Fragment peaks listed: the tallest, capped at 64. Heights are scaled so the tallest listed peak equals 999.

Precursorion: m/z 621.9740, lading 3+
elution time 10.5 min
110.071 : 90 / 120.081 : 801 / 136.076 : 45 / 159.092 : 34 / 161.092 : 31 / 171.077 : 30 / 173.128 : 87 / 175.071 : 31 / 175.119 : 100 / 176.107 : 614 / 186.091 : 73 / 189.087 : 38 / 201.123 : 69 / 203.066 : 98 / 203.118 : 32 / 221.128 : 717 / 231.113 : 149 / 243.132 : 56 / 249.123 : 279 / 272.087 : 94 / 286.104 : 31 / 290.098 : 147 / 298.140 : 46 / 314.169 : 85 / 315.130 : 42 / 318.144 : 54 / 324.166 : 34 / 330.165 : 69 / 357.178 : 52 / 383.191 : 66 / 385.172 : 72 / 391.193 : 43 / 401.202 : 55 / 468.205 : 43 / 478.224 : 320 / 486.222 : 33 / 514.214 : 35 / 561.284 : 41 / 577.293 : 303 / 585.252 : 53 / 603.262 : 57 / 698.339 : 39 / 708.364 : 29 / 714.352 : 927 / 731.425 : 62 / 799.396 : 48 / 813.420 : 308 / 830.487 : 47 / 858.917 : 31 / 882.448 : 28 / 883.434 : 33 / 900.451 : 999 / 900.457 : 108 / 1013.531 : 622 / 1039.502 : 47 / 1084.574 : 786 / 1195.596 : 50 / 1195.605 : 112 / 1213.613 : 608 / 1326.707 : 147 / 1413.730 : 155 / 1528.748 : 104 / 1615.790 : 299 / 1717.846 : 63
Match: FTSDSLEALSVHVSSER [99%]
Chemical formula: C79H126N22O30
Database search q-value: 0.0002
Residues whose order the peaks leave open: S15-E16
Peak assignments: [(900.451, "y(8)"), (714.352, "y(6)"), (120.081, "immonium F"), (1084.574, "y(10)"), (221.128, "a(2)"), (1013.531, "y(9)"), (1213.613, "y(11)"), (478.224, "y(4)"), (813.420, "y(7)"), (577.293, "y(5)"), (1615.790, "y(15)"), (249.123, "b(2)"), (1413.730, "y(13)"), (231.113, "b(2)-18"), (290.098, "internal SDS"), (1326.707, "y(12)"), (1195.605, "y(11)-18"), (1528.748, "y(14)"), (175.119, "y(1)"), (203.066, "internal SD"), (272.087, "internal SDS-18"), (110.071, "immonium H"), (173.128, "internal SL-28"), (314.169, "internal LEA"), (201.123, "internal SL"), (330.165, "internal SLE"), (243.132, "internal LE"), (401.202, "internal SLEA"), (318.144, "b(3)-18"), (799.396, "y(15)-18^2"), (391.193, "y(3)"), (189.087, "internal TS"), (324.166, "internal SVH"), (858.917, "y(16)^2"), (161.092, "internal TS-28"), (175.071, "internal SS"), (171.077, "internal TS-18"), (882.448, "y(8)-18")]

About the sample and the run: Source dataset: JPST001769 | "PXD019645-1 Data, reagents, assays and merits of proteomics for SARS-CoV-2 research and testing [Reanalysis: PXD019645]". The protease used was trypsin. Analysis was carried out on Orbitrap Fusion Lumos.